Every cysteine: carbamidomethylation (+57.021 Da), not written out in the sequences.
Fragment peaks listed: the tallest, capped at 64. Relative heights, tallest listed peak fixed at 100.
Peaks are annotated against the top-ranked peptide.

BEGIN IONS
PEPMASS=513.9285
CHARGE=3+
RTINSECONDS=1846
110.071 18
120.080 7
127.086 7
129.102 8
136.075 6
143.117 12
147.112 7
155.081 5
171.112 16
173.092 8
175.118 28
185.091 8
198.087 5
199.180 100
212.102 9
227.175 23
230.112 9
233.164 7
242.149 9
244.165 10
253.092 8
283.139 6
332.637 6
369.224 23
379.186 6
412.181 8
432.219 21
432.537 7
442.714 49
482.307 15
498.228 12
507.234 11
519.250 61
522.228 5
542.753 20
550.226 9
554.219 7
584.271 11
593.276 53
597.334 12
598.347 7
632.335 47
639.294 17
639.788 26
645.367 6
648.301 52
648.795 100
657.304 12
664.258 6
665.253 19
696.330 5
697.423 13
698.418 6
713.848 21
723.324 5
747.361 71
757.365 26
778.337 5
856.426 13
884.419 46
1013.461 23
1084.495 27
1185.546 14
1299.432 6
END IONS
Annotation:
m/z 175.118: y1
m/z 432.219: y4
m/z 519.250: y5
m/z 632.335: y6
m/z 747.361: y7
m/z 884.419: y8
m/z 442.714: y8(2+)
m/z 1013.461: y9
m/z 507.234: y9(2+)
m/z 1084.495: y10
m/z 542.753: y10(2+)
m/z 1185.546: y11
m/z 593.276: y11(2+)
m/z 657.304: y12(2+)
m/z 713.848: y13(2+)
m/z 227.175: b2
m/z 498.228: y9-H2O(2+)
m/z 584.271: y11-H2O(2+)
m/z 648.301: y12-H2O(2+)
m/z 648.795: y12-NH3(2+)
m/z 199.180: a2
m/z 155.081: internal TA-H2O
m/z 173.092: internal TA
m/z 212.102: internal QT-H2O
m/z 230.112: internal QT
m/z 242.149: internal LQ
m/z 253.092: internal HN(deam)
m/z 110.071: imm. H
Proposed sequence: LLQTAEHN(deam)ISGAER [0.99]
Chemical formula: C64H106N20O24 | Theoretical neutral mass: 1538.7689 Da | Error: -3.4 ppm | Matched intensity: 71% | Backbone bonds with an ion: 11 of 13 | Observed mass: 1538.764 Da | Order taken from the database: G11-E13

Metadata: Peptides were produced with trypsin as the protease. What were the spectra measured on? LTQ Orbitrap Velos.